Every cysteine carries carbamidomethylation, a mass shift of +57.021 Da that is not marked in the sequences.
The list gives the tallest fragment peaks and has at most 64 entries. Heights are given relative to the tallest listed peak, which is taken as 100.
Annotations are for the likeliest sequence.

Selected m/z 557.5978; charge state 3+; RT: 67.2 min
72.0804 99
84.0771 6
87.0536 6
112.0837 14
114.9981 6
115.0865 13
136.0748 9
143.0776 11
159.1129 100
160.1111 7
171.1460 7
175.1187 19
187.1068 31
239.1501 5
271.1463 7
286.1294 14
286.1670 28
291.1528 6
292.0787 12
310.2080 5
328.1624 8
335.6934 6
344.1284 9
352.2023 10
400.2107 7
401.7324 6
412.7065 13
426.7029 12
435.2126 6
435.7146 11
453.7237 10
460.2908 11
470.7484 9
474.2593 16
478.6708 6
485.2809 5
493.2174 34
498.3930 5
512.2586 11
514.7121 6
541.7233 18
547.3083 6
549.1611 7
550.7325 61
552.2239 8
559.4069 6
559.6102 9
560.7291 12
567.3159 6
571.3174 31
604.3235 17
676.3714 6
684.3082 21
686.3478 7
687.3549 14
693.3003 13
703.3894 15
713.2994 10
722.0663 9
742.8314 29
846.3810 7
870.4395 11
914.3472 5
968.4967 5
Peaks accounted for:
ion	m/z
immonium V	72.0804
immonium N	87.0536
a2	159.1129
y1	175.1187
b2	187.1068
y5^2	286.1670
y4	474.2593
y10-17^2	560.7291
y5	571.3174
y12-18^2	684.3082
y6	686.3478
y12^2	693.3003
y13^2	742.8314
Proposed peptide: SVVFTNLADDPAVER with a potassium ion in place of a proton (+37.956 Da) (unlocalised)
Confidence: 0.40
Measured neutral mass: 1669.772 Da

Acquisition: The material is from Haloferax mediterranei ATCC 33500. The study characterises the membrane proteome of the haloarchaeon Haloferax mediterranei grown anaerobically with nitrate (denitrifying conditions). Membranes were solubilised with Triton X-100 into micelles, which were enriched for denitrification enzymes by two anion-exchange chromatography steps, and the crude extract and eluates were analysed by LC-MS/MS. The sample: strain: R-4 (ATCC 33500); material: membrane fraction (detergent micelles); genotype: wild type; treatment: anaerobic with 50 mM nitrate (denitrifying); time: 6 days anaerobic incubation; medium: 20% salt water with 0.5% yeast extract; extract: Triton X-100 solubilised membrane proteins; method: reversed-phase peptide LC, positive ESI QTOF, Auto MS/MS. Enzyme used for proteolysis: trypsin. The method of fragmentation was CID.